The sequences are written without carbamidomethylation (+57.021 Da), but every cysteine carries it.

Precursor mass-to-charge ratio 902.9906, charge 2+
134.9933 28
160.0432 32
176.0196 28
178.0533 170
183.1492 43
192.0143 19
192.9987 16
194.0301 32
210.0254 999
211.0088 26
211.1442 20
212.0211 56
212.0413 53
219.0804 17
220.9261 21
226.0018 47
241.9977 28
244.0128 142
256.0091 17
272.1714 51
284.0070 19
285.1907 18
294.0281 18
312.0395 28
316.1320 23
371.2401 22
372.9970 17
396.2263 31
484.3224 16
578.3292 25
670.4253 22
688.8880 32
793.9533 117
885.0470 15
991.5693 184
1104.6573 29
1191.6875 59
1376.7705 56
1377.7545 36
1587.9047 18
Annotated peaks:
m/z 272.1714: y2 +PR
m/z 371.2401: y3 +V
m/z 484.3224: y4 +I
m/z 670.4253: y6 +SV
m/z 991.5693: y9 +PSH
m/z 1104.6573: y10 +L
m/z 1191.6875: y11 +S
m/z 1376.7705: y13 +GQ
m/z 688.8880: y13^2
m/z 793.9533: y15^2 +PI
m/z 219.0804: b2 +SM
m/z 316.1320: b3 +P
m/z 396.2263: internal PIGQ
Candidate: SMPIGQSLPSHSVIVPR [very strong, 99%]
PTMs: none
Elemental formula: C79H133N23O23S
Theoretical neutral mass: 1803.9665 Da
Mass error: +0.1 ppm
Share of listed intensity explained: 25%
Backbone bonds with an ion: 10 of 16
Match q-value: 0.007
Source protein: Beta sliding clamp (dnaN, P0A990)
Measured neutral mass: 1803.967 Da
Peptide ends: one end was not made by the enzyme
Order taken from the database: S1-M2, G5-Q6, P9-H11, S12-V13, P16-R17

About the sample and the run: The analysed material came from Escherichia coli. Peptide-based targeted covalent inhibitors carrying mild electrophiles were designed to bind His175 of the Escherichia coli sliding clamp. Pull-down proteomics was used to test whether the chloroacetamide-based inhibitor engages the sliding clamp selectively in bacterial lysate. The digesting enzyme was trypsin. Instrument used: Q Exactive.